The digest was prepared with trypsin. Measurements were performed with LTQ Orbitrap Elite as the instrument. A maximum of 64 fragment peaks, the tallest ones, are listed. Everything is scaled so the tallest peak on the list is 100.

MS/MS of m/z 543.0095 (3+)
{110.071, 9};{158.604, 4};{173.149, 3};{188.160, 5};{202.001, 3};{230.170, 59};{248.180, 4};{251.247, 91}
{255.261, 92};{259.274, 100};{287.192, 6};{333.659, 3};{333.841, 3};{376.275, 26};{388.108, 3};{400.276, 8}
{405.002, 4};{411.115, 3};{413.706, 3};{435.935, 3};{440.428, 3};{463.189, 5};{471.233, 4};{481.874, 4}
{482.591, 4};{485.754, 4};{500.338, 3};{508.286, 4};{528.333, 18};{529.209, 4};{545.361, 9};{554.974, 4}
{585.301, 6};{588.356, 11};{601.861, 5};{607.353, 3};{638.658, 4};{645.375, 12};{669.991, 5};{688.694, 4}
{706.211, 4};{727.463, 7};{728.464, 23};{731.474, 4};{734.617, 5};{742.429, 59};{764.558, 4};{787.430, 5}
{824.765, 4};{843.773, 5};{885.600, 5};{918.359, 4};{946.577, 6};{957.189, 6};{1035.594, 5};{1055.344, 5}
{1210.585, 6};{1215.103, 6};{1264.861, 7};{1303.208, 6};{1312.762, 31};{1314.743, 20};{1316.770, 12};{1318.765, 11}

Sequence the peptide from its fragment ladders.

The precursor at m/z 543.0095, charge 3+, has a neutral mass of 1626.007 Da.

y-ion ladder, read starting at the C-terminus, from H2O plus a proton (19.018):
y1 376.275: +357.257 = K(+229.16)
y3 588.356: +212.081 = a gap (could be D + P, in either order)
y4 645.375: +57.019 = G
y5 742.429: +97.054 = P
Subtract the last y ion from the whole peptide (MH+): 884.58 = residues not identified by this step

For the b series, read from the N-terminus and start from a proton (1.007):
b1 287.192: +286.185 = G with the terminal +229.16
b2 400.276: +113.084 = L/I
b3 528.333: +128.057 = Q
b4 885.600: +357.267 = K(+229.16)

Together the steps give (tmt)-GLQK(tmt)PG[212.081]K(tmt), with each open stretch written as its mass. Each L may be isoleucine.

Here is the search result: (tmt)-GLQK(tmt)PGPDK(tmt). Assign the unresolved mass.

212.081: PD, 212.080 by calculation
Peptide mass: 1626.007 Da (calculated).

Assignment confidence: 99%
Peak identities: y1 376.275, y3 588.356, y4 645.375, y5 742.429, b1 287.192, b2 400.276, b3 528.333, b4 885.600, a3 500.338, whole tag 230.170